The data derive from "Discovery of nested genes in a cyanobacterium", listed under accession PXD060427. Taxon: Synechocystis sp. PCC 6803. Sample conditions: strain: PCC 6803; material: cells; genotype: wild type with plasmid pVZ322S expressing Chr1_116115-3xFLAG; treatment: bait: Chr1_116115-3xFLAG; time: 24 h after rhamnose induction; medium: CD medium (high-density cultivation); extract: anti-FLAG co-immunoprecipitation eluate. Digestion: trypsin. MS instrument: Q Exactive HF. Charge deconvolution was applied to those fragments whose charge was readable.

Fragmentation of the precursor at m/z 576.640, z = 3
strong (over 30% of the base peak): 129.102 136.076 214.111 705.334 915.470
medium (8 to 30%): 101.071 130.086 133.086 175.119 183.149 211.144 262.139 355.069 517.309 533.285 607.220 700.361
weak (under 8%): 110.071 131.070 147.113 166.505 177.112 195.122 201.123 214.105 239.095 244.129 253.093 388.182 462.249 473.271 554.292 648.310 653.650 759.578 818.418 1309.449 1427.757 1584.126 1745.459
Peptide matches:
1. TTGQIAQIPIGDAMVGR | very strong, 99%
Mods: none | Elemental formula: C73H126N22O24S | Intensity explained: 32% | Backbone bonds with an ion: 9 of 16 | Taxon: Synechocystis sp. | Neutral mass: 1726.898 Da | Order not fixed by the main ion series: T1-Q4, I5-Q7, M14-G16
Explained peaks:
m/z 101.07: Imm-Q
m/z 175.12: y1
m/z 388.18: b4
m/z 462.25: y4
m/z 533.29: y5
m/z 554.29: b6-H2O
m/z 648.31: y6
m/z 700.36: b7
m/z 705.33: y7
m/z 818.42: y8
m/z 915.47: y9